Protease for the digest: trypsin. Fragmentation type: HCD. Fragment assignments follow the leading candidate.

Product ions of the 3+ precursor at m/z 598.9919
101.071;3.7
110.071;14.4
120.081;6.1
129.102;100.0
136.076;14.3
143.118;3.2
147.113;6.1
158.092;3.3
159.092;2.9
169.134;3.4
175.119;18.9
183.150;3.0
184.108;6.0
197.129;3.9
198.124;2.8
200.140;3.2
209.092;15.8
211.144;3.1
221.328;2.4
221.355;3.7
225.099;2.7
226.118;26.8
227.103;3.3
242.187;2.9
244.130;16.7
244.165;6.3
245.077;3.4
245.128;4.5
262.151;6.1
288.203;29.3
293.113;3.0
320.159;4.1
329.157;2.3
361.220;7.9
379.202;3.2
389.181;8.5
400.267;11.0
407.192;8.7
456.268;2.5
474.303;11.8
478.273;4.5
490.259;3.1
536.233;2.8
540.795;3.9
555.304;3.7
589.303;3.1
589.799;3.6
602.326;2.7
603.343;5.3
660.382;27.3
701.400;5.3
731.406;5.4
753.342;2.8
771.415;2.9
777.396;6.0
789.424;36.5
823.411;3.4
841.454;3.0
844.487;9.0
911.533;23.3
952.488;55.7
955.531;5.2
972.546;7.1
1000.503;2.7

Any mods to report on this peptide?
No.

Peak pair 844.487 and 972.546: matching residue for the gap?
With a residue mass of 128.059, glutamine (Q) matches the gap of 128.059.

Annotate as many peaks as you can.
- 175.119: y1
- 288.203: y2
- 490.259: y4
- 603.343: y5
- 731.406: y6
- 844.487: y7
- 972.546: y8
- 555.304: y9++
- 777.396: y13++
- 841.454: y14++
- 242.187: b2
- 158.092: y1-NH3
- 955.531: y8-NH3
- 101.071: imm Q
- 110.071: imm H

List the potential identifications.
LKDELSHQLQLSDIR
How sure: 90%

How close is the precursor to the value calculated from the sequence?
Since the calculated m/z is 598.9951, the error works out to -5.4 ppm.